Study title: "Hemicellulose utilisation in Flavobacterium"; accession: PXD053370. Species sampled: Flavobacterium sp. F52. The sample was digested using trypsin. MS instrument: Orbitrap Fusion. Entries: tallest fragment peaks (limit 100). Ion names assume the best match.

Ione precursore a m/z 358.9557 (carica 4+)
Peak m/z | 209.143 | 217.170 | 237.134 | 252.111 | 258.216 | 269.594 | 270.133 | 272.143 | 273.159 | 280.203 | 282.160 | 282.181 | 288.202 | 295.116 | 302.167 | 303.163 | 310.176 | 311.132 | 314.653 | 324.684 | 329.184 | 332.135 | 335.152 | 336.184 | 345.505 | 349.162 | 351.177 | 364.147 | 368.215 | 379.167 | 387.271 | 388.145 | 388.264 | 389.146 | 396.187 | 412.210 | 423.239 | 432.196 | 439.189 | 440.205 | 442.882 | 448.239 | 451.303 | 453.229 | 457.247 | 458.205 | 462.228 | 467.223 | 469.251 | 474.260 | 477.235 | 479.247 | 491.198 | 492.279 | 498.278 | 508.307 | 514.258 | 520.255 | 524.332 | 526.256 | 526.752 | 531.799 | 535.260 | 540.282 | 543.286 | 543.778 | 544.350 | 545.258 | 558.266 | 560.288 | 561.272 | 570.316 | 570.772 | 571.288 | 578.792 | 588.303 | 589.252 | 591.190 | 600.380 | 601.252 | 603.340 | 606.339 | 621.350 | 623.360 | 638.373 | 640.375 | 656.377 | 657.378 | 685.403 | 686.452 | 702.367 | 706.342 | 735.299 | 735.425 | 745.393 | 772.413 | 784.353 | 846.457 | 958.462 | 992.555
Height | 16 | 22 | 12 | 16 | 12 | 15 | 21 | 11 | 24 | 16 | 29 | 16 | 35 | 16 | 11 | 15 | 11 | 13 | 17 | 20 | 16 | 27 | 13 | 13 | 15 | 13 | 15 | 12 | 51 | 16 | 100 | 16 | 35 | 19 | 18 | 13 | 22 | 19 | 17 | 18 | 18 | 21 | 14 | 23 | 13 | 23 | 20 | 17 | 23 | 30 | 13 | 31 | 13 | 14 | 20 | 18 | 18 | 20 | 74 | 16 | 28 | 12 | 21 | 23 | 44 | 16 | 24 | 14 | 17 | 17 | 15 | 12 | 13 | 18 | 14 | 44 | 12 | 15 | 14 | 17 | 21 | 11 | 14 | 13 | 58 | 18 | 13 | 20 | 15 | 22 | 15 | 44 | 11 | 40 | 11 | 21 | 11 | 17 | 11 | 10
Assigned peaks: y2 = 288.202, y6^2+ = 368.215, y3 = 387.271, y4 = 524.332, b5 = 570.316, y5-NH3 = 621.350, y5 = 638.373, y6 = 735.425, y7-NH3 = 846.457
Hits:
1. IKAEQQPNHVLR | 99%
Formula: C62H105N21O18; Calculated monoisotopic mass: 1431.7946 Da; Matched intensity: 20%; Cleavages seen: 6 of 11; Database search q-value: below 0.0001; Protein match: Aspartate kinase (SAMN02927916_0438, A0ABY0L842); Residues: 715-726; Residues whose order the peaks leave open: I1-Q5, L11-R12